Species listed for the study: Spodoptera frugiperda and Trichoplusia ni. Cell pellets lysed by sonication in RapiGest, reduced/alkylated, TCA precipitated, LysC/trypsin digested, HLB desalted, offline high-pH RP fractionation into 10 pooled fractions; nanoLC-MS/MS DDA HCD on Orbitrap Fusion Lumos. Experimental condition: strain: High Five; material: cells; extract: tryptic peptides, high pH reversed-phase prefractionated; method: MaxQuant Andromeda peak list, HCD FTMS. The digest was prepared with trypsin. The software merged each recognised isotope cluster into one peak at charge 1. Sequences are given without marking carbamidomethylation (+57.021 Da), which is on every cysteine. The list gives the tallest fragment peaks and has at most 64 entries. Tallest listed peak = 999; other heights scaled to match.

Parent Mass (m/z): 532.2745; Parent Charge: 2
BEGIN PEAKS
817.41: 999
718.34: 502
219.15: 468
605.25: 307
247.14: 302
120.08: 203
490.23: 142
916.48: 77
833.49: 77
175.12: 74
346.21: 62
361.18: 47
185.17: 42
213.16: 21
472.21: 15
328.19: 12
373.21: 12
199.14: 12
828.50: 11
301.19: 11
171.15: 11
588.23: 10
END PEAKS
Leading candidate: FVVLDEADR (99%)
Chemical formula: C47H74N12O16
Monoisotopic mass: 1062.5346 Da
Precursor error: -0.1 ppm
Backbone bonds with an ion: 7 of 8
Neutral mass: 1062.534 Da
Fragment ions:
* 817.41 = y(7)
* 718.34 = y(6)
* 219.15 = a(2)
* 605.25 = y(5)
* 247.14 = b(2)
* 120.08 = imm. F
* 490.23 = y(4)
* 916.48 = y(8)
* 175.12 = y(1)
* 346.21 = b(3)
* 361.18 = y(3)
* 185.17 = int VL-CO
* 213.16 = int VL
* 472.21 = y(4)-H2O
* 328.19 = int VLD
* 199.14 = int VV
* 171.15 = int VV-CO
* 588.23 = y(5)-NH3